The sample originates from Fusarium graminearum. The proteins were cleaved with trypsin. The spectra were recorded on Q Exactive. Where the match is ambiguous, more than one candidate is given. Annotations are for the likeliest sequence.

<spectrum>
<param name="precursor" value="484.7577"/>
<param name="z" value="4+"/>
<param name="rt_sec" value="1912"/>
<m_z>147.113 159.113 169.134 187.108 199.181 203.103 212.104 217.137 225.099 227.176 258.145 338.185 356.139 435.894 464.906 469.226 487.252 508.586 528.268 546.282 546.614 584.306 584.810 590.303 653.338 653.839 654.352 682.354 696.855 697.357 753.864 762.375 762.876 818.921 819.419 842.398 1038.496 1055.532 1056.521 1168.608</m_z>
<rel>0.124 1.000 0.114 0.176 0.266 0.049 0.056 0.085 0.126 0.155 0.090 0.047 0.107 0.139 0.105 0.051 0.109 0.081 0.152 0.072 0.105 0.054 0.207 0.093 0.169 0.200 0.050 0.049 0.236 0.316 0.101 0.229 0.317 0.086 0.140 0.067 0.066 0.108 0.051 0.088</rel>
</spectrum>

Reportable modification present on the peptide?
None.

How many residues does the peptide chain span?
A total of 18 residues.

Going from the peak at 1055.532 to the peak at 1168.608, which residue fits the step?
A gap of 113.076 fits leucine or isoleucine (L/I), residue mass 113.084.

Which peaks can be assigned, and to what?
y_1 at 147.113, a_2 at 159.113, b_2 at 187.108, internal IL-CO at 199.181, internal PN at 212.104, internal SH at 225.099, internal IL at 227.176, y_2-H2O at 258.145, internal SHL at 338.185, internal MSH at 356.139, y_12^3 at 435.894, y_13^3 at 464.906, internal LMSH at 469.226, y_4 at 487.252, y_14^3 at 508.586, y_10^2 at 528.268, y_15^3 at 546.282, y_15^3 isotope at 546.614, y_11^2 at 584.810, y_12^2 at 653.338, y_12^2 isotope at 653.839, y_13^2 at 696.855, y_13^2 isotope at 697.357, y_14-NH3^2 at 753.864, y_14^2 at 762.375, y_14^2 isotope at 762.876, y_15^2 at 818.921, y_15^2 isotope at 819.419, y_8 at 842.398, y_10-NH3 at 1038.496, y_10 at 1055.532, y_11 at 1168.608

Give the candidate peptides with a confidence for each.
SVILMSHLGRPNGSPNEK (confident, 99%)

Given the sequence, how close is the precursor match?
The calculated m/z comes out at 484.7572, for an error of +1.1 ppm.

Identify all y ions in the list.
y1, y4, y8, y10, y11, y12, y13, y14 and y15.